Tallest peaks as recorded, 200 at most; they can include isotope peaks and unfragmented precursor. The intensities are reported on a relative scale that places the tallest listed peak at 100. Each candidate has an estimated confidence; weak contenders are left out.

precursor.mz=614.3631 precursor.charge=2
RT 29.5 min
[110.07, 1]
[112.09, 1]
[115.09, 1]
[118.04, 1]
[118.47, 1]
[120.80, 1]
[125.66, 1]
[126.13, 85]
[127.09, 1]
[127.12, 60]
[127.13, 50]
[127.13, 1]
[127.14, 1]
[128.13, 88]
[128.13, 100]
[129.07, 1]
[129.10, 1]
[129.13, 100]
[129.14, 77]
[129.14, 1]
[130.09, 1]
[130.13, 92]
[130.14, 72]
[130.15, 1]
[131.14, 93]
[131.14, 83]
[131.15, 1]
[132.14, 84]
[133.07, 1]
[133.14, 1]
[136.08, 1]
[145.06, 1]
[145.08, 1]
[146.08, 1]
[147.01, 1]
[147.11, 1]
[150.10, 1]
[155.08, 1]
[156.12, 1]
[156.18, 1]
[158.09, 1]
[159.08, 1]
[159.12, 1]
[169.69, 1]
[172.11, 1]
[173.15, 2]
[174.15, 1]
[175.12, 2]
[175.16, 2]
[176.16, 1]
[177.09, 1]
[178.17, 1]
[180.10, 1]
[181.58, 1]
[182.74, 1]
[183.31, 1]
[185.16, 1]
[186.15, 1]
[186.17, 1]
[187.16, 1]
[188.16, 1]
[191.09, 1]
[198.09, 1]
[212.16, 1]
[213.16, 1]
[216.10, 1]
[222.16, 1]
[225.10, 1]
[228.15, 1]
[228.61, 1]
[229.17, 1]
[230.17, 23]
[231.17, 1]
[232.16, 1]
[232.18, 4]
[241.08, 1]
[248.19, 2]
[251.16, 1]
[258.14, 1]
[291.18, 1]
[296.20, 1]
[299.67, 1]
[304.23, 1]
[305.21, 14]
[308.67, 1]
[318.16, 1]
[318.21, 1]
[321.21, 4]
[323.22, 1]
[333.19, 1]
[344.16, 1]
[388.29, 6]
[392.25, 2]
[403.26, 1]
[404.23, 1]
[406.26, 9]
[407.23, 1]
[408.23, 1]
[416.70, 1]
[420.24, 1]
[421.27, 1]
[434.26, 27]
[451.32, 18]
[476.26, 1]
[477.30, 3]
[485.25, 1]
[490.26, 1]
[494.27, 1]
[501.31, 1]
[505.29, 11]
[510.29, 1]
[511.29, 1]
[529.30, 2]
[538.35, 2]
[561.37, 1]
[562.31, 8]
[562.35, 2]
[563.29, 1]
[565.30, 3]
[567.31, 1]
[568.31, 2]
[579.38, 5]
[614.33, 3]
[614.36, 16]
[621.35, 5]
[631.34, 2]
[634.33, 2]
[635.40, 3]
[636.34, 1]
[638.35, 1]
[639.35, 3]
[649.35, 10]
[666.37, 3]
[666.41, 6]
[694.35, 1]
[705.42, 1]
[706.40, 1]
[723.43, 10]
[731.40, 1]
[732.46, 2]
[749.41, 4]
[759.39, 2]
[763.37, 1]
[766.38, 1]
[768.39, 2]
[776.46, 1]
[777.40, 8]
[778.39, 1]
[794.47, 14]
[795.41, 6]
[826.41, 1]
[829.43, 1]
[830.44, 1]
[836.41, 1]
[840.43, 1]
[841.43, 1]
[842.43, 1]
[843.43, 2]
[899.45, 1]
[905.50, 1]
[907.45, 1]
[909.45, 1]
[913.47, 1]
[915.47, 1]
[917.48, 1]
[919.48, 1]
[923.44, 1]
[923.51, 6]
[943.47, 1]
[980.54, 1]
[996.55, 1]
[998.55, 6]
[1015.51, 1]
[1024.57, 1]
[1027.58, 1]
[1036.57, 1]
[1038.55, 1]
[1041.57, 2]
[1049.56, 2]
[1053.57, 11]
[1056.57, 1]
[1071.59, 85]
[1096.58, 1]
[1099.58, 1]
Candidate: (+304.21)-EASGGAK(+304.21)
Reliability: 0.35
Also possible: (+304.21)-EAGSGAK(+304.21) 0.25
These differ by one swap of neighbours.
Measured neutral mass: 1226.712 Da
Fragment assignments for the first candidate:
y1 +K(+304.21): 451.32
y3 +GA: 579.38
y5 +SG: 723.43
y6 +A: 794.47
b1 +(+304.21)-E: 434.26
b2 +A: 505.29
b4 +SG: 649.35
b6 +GA: 777.40
y3-H2O: 561.37
y3-NH3: 562.35
y5-H2O: 705.42
y5-NH3: 706.40
y6-H2O: 776.46
b4-H2O: 631.34
b6-H2O: 759.39
a1: 406.26
a2: 477.30
a4: 621.35
a6: 749.41
parent^2: 614.36
internal-ASG-H2O: 198.09
internal-ASG: 216.10
whole tag: 305.21
reporter: 126.13
reporter: 127.12
reporter: 127.13
reporter: 127.13
reporter: 127.14
reporter: 128.13
reporter: 128.13
reporter: 129.13
reporter: 129.14
reporter: 129.14
reporter: 130.13
reporter: 130.14
reporter: 130.15
reporter: 131.14
reporter: 131.14
reporter: 131.15
reporter: 132.14
reporter: 133.14

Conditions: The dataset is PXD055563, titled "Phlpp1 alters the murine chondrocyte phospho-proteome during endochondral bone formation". The origin of the sample is Mus musculus. The sample: material: chondrocytes; extract: total protein (unenriched); fraction: 11. Proteolytic enzyme: trypsin. Measurements were performed with Orbitrap Fusion Lumos as the instrument.